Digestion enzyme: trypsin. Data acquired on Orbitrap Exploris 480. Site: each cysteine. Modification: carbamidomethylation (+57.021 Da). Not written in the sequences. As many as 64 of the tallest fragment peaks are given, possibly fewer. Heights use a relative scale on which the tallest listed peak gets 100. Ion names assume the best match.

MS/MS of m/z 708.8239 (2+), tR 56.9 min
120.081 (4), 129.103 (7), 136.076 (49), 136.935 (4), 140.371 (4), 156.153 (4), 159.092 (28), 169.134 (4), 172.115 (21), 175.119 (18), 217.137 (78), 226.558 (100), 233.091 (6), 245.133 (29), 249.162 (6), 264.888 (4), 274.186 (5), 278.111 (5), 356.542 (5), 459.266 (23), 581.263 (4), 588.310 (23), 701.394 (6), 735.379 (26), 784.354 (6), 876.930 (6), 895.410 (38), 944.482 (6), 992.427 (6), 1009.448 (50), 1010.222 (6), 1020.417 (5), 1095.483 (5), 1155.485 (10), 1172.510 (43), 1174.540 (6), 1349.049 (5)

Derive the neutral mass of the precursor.
Evaluating 2 × (m/z − 1.00728) gives 1415.633 Da.

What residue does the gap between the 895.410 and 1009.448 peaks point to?
Subtraction gives 114.038, which matches the residue mass of asparagine (N) (114.043).

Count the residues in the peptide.
A total of 11 residues.

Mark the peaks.
y1+ (175.119) | y2+ (274.186) | y4+ (459.266) | y5+ (588.310) | y6+ (735.379) | y7+ (895.410) | y8+ (1009.448) | y9+ (1172.510) | b2+ (245.133) | y8-NH3+ (992.427) | y9-NH3+ (1155.485) | a2+ (217.137) | internal YN (278.111) | immonium F (120.081) | immonium Y (136.076)

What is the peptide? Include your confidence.
MLYNCFEANVR (99%)

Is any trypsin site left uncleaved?
None.

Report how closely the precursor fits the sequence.
That is an error of +0.5 ppm, since the calculated m/z is 708.8236.

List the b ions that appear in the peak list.
b2.